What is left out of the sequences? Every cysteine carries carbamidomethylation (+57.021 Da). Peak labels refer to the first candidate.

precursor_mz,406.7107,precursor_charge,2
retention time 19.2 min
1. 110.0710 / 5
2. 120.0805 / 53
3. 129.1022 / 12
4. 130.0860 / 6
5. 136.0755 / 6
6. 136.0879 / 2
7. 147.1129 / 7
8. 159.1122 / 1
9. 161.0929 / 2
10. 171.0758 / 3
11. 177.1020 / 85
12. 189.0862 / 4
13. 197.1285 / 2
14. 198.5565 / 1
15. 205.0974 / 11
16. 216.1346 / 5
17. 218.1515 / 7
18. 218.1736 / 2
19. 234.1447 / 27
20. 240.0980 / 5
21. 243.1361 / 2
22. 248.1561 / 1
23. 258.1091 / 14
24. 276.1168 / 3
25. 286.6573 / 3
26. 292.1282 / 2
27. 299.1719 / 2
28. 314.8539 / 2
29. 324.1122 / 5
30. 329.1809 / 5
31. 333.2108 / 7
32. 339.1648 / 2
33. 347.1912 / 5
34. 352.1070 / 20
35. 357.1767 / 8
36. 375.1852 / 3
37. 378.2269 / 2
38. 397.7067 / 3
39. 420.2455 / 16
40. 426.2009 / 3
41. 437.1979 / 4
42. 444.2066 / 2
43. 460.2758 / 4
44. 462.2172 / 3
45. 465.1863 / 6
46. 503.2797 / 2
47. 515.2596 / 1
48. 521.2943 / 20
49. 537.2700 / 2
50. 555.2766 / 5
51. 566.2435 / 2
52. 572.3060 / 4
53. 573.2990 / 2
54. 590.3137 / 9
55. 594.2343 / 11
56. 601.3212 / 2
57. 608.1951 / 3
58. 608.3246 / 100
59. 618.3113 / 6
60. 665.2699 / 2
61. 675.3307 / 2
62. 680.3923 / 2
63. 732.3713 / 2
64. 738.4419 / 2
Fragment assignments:
m/z 120.0805: imm F
m/z 129.1022: y1-H2O
m/z 130.0860: y1-NH3
m/z 147.1129: y1
m/z 161.0929: int ST-CO
m/z 171.0758: int ST-H2O
m/z 177.1020: a2
m/z 189.0862: int ST
m/z 205.0974: b2
m/z 216.1346: y2-H2O
m/z 234.1447: y2
m/z 258.1091: int STS-H2O
m/z 276.1168: int STS
m/z 292.1282: b3
m/z 333.2108: y3
m/z 375.1852: int STSV
m/z 397.7067: prec-H2O 2+
m/z 420.2455: y4
m/z 503.2797: y5-H2O
m/z 521.2943: y5
m/z 590.3137: y6-H2O
m/z 608.3246: y6
First choice: GFSTSVSK
How sure: firm, 99%
Mass error: -0.9 ppm
Intensity explained: 72%
Bonds covered: 6 of 7
Neutral mass: 811.407 Da

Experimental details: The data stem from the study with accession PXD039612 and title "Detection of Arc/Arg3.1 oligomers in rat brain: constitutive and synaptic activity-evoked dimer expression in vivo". The biological material was derived from Rattus norvegicus. DSG-crosslinked tissue lysates immunoprecipitated (anti-Arc antibody or nanobody), SDS-PAGE, Coomassie-stained bands excised, in-gel trypsin digest; nanoLC C18 with Exploris 480, FAIMS (CV -45/-65 V), DDA. The digest was prepared with trypsin. The peptide ions were fragmented by HCD; the mass spectrometer was Orbitrap Exploris 480.